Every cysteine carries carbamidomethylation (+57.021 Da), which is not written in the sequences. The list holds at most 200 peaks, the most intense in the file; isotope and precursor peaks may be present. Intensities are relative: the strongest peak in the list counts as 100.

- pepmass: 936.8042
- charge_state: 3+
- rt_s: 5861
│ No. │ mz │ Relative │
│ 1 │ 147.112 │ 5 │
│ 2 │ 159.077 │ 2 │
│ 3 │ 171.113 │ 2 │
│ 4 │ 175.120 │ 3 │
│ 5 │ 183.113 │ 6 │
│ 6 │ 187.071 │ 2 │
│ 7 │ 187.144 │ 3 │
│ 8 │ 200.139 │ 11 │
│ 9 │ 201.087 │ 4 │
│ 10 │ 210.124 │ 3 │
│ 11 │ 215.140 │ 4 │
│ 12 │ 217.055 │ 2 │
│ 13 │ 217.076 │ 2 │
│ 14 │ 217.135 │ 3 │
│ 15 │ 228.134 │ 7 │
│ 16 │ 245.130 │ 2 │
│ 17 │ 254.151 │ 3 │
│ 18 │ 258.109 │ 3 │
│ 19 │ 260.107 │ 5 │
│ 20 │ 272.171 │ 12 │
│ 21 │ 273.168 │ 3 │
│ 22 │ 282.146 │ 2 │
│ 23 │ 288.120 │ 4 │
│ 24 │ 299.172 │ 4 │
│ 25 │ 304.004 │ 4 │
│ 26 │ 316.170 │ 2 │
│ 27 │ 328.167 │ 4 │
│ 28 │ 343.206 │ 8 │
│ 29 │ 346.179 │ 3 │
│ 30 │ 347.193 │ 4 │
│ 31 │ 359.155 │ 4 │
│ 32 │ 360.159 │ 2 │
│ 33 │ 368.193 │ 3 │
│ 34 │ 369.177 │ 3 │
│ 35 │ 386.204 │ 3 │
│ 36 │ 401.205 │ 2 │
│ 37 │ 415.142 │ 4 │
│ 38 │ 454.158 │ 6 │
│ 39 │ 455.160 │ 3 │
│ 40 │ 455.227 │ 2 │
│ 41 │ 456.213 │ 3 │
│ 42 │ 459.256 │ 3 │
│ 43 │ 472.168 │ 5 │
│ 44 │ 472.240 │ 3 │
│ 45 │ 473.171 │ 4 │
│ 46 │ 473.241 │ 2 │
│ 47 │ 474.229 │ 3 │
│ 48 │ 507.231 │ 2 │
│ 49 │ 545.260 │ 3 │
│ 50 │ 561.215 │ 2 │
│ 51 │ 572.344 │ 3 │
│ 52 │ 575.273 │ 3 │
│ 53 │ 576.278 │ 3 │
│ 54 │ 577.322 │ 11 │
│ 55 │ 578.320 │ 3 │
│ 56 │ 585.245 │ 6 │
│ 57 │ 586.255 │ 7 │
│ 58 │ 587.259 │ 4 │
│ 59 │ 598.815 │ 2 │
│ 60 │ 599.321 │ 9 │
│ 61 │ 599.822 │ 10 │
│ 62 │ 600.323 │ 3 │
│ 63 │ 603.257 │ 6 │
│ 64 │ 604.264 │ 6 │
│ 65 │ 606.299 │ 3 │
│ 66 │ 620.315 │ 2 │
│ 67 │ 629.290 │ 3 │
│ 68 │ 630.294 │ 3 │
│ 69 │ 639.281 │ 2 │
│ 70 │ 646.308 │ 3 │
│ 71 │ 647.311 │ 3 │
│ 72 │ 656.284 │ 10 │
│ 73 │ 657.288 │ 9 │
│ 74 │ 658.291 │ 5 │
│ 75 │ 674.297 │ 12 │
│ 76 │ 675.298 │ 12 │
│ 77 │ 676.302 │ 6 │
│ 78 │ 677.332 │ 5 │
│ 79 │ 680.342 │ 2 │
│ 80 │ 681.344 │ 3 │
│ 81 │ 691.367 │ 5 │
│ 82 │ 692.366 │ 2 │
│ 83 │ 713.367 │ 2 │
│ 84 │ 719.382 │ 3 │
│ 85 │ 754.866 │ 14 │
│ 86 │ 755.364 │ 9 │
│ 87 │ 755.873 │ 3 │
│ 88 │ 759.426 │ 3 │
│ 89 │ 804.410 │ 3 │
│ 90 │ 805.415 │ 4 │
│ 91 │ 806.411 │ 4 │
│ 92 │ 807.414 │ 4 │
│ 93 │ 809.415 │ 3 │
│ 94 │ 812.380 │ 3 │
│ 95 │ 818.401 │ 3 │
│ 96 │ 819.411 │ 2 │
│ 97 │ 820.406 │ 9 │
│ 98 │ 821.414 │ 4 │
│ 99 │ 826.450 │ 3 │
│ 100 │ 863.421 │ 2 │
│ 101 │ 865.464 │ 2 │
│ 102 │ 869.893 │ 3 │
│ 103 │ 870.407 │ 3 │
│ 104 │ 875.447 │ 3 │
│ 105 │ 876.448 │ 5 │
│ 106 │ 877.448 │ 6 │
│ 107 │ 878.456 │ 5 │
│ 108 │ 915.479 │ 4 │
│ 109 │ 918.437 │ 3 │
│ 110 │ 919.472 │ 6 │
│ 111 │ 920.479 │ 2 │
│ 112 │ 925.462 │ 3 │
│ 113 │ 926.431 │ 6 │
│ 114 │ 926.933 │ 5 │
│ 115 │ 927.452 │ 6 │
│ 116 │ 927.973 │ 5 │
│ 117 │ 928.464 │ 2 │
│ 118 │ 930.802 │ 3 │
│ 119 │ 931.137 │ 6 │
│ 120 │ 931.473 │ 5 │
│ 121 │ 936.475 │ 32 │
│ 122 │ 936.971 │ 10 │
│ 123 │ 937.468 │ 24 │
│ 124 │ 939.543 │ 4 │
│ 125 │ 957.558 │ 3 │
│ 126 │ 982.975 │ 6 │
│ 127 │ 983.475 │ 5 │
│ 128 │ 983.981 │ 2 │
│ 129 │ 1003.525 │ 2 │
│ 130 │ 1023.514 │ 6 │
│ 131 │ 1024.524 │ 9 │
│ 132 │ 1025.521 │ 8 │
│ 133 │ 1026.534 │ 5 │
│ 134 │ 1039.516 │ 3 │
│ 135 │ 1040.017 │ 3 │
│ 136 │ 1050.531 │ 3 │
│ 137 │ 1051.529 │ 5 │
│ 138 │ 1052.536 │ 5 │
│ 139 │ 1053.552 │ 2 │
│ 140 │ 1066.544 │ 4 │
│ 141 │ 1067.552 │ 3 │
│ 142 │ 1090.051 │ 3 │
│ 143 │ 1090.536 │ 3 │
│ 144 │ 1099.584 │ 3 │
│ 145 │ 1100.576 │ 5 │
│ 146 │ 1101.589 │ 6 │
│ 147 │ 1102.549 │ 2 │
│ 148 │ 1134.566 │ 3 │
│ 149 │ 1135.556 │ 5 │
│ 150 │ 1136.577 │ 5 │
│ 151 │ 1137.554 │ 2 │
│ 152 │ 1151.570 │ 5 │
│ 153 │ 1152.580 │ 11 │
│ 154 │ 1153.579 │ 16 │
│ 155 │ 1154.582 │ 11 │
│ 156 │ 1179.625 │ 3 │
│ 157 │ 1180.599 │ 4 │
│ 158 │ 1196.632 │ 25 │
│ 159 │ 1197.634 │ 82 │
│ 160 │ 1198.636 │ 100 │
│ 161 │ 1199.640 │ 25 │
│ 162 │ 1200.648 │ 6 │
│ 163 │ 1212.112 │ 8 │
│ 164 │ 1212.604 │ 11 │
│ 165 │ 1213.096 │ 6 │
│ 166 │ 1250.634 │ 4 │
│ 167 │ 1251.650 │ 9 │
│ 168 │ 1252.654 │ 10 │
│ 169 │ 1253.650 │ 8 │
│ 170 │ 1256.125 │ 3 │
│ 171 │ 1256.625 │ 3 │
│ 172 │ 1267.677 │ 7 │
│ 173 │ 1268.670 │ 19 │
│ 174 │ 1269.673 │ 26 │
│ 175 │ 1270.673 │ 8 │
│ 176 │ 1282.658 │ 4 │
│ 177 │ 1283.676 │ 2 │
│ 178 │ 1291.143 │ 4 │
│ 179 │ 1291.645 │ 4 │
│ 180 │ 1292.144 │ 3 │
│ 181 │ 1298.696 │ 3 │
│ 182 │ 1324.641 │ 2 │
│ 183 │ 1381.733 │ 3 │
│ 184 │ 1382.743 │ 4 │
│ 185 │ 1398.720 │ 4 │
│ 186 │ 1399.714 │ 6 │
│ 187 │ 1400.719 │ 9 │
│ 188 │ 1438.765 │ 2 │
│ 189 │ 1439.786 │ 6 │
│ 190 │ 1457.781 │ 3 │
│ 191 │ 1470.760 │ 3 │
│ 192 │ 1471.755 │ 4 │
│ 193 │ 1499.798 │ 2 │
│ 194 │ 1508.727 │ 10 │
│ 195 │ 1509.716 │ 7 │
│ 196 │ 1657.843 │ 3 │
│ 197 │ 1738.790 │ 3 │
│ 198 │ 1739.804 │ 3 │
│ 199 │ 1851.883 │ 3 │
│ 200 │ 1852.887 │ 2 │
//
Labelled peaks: 175.12 (y1) | 272.17 (y2) | 343.21 (y3) | 577.32 (y5) | 691.37 (y6) | 820.41 (y7) | 919.47 (y8) | 1066.54 (y9) | 1153.58 (y10) | 1324.64 (y12) | 1508.73 (y14) | 754.87 (y14++) | 812.38 (y15++) | 1738.79 (y16) | 869.89 (y16++) | 1851.88 (y17) | 926.43 (y17++) | 982.98 (y18++) | 1039.52 (y19++) | 1090.05 (y20++) | 1212.11 (y22++) | 1291.14 (y24++) | 228.13 (b2) | 299.17 (b3) | 386.20 (b4) | 1135.56 (y10-H2O) | 210.12 (b2-H2O) | 282.15 (b3-NH3) | 368.19 (b4-H2O) | 369.18 (b4-NH3) | 713.37 (b7-H2O) | 826.45 (b8-H2O) | 939.54 (b9-H2O) | 1282.66 (b12-H2O) | 200.14 (a2) | 930.80 (precursor-H2O+++) | 931.14 (precursor-NH3+++) | 328.17 (int(PFT-H2O)) | 346.18 (int(PFT)) | 572.34 (int(PFTLI)) | 578.32 (y5 iso1) | 692.37 (y6 iso1) | 755.36 (y14++ iso1) | 755.87 (y14++ iso2) | 821.41 (y7 iso1) | 920.48 (y8 iso1) | 926.93 (y17++ iso1) | 931.47 (precursor-NH3+++ iso1) | 983.48 (y18++ iso1) | 983.98 (y18++ iso2) | 1040.02 (y19++ iso1) | 1067.55 (y9 iso1) | 1154.58 (y10 iso1) | 1212.60 (y22++ iso1) | 1213.10 (y22++ iso2) | 1291.65 (y24++ iso1) | 1292.14 (y24++ iso2) | 1739.80 (y16 iso1) | 1852.89 (y17 iso1)
Rank 1: QVASPFTLIIDDPSGNSFVENPHAPR
Posterior probability: 99%
Could also be: -
Mods: none
Chemical formula: C125H190N34O40
Calculated monoisotopic mass: 2807.3879 Da
Precursor error: +1.0 ppm
Share of listed intensity explained: 25%
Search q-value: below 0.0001
Observed mass: 2807.391 Da
Residues the ladder does not order: Q1-V2, P5-F6, P13-S14, G15-N16, P22-H23
Another precursor seems to contribute: ESDTGLAPPALWDLAADK [z=2] - 147.11 (y1) | 674.30 (b7) | 818.40 (y7) | 1099.58 (y10) | 1196.63 (y11) | 1267.68 (y12)

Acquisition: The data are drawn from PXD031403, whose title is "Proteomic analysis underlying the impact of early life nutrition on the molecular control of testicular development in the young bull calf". Taxon: Bos taurus. The protein sample was treated with trypsin for digestion. Instrument: Q Exactive, HCD.